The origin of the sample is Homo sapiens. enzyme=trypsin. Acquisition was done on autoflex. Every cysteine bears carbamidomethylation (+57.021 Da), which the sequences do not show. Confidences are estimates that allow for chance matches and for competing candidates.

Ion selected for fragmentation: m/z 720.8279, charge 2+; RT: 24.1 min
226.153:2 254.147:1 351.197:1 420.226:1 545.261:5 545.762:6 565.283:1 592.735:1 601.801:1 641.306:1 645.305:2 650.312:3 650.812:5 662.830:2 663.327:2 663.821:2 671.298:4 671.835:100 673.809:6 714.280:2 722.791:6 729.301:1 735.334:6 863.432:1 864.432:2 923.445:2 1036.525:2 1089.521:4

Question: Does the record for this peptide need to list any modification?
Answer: Yes. Modification entry: phosphorylation on S2.

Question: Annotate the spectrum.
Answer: 420.23 = y3 +ICK; 735.33 = y6 +GEE; 863.43 = y7 +K; 1089.52 = y9 +PE; 545.26 = y9++; 601.80 = y10++ +L; 254.15 = b3-H3PO4; 351.20 = b4-H3PO4; 923.45 = b9-H3PO4; 1036.53 = b10-H3PO4; 671.84 = precursor-H3PO4++; 545.76 = y9++ 13C

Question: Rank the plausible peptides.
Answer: {"AS[Phospho]LPEKGEEICK": "99%"}

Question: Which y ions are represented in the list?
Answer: y3, y6, y7, y9 and y10.

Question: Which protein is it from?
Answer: Cysteinyl leukotriene receptor 1 (CYSLTR1, Q9Y271), residues 325 to 336.